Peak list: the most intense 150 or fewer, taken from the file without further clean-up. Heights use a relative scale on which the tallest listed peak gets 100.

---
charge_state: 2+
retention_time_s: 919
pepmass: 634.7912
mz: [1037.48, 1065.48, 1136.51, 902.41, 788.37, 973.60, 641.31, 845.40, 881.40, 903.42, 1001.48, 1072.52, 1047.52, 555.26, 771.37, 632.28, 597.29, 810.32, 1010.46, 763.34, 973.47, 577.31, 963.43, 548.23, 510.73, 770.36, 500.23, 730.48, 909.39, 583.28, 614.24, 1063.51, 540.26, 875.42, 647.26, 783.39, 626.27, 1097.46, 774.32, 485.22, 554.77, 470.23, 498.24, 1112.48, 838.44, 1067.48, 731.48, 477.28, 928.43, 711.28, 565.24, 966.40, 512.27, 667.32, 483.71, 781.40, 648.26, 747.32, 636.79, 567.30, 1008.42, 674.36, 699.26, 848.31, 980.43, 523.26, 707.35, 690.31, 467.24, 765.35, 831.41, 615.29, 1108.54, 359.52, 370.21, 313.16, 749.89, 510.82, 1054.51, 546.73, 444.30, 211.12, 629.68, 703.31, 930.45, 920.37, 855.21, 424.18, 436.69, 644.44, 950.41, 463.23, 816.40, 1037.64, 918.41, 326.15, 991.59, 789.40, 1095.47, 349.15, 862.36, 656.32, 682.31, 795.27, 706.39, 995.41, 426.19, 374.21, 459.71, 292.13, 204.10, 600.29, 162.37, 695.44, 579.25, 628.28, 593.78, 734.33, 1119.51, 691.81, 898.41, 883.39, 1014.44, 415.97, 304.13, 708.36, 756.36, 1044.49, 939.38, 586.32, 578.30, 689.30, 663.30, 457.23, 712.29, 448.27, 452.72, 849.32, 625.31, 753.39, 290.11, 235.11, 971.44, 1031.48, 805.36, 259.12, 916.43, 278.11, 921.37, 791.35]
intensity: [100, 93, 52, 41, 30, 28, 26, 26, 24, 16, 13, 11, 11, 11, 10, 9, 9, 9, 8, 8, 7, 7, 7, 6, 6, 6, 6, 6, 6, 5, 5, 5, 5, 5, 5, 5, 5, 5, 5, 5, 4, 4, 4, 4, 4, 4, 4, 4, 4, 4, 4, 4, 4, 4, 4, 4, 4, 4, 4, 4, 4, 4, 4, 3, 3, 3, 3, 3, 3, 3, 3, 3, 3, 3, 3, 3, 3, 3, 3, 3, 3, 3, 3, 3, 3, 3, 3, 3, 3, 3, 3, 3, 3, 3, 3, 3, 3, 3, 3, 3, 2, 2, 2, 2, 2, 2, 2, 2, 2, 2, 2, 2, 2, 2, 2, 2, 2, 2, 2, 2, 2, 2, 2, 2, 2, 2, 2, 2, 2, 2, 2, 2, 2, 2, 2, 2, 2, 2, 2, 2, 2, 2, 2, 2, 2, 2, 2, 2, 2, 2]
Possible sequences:
1. GVVM(+15.99)HTFGGYAN	strong
Error: +1.8 ppm | Share of listed intensity explained: 48% | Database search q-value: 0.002 | Order not fixed by the main ion series: G1-V2, V3-H5
Fragment matches: 204.10 [y2], 278.11 [int. GGY], 424.18 [y4], 485.22 [int. VM(+15.99)HT], 540.26 [b5], 548.23 [y10-NH3^2+], 626.27 [parent-NH3^2+], 628.28 [y6], 641.31 [b6], 770.36 [b7-H2O], 788.37 [b7], 845.40 [b8], 902.41 [b9], 903.42 [b9 M+1], 995.41 [y9-H2O], 1001.48 [b10-CH4SO], 1037.48 [a10], 1065.48 [b10], 1072.52 [b11-CH4SO], 1095.47 [y10-NH3], 1112.48 [y10], 1136.51 [b11]

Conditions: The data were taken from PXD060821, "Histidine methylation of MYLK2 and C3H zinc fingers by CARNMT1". Species in the dataset: Caenorhabditis elegans and Homo sapiens. The study characterises CARNMT1 as a protein histidine methyltransferase and identifies its cellular substrates. Extracts, subcellular fractions and GFP-Trap purified RNF113A-GFP from wild-type and CARNMT1 knockout HEK293-derived Flp-In T-REx cells were analysed by protein mass spectrometry to find histidine methylation present in wild type but missing in knockout cells. Sample details: strain: Flp-In T-REx 293 (HEK293-derived). Enzyme used for proteolysis: trypsin. These spectra were measured on timsTOF Pro.